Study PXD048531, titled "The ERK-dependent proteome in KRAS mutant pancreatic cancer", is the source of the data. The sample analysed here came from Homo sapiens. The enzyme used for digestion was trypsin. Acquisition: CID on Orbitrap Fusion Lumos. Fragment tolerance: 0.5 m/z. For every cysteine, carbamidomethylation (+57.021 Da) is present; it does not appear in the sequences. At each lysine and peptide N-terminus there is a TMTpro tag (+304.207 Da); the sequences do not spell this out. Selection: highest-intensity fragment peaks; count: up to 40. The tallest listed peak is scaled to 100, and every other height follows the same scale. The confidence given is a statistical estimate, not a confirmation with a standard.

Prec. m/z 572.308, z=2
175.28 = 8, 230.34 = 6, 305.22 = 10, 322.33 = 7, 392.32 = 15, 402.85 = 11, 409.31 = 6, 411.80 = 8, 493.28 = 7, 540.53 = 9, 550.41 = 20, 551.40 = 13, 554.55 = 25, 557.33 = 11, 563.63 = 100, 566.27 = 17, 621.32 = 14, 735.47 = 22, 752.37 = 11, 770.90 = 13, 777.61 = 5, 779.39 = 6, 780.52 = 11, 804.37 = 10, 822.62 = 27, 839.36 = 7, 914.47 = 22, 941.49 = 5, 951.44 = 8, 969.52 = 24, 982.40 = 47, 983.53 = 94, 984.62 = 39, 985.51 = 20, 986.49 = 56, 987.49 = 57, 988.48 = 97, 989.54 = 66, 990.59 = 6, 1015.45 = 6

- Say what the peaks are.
  y1 +R 175.28
y2 +F 322.33
y3 +S 409.31
y6 +TQN 752.37
b1 +S 392.32
b2 +T 493.28
b3 +Q 621.32
b4 +N 735.47
b6 +SF 969.52
y2-NH3 305.22
b5-H2O 804.37
b6-H2O 951.44
a6 941.49
prec-H2O^2 563.63

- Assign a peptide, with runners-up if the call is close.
  STQNSFR
Conf.: 99%
Competing matches: none found

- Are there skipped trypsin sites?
  No missed cleavages.

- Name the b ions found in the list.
  b1, b2, b3, b4 and b6.

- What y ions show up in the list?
  y1, y2, y3 and y6.

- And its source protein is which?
  ATP-dependent DNA helicase Q1 (RECQL, P46063), residues 593 to 599.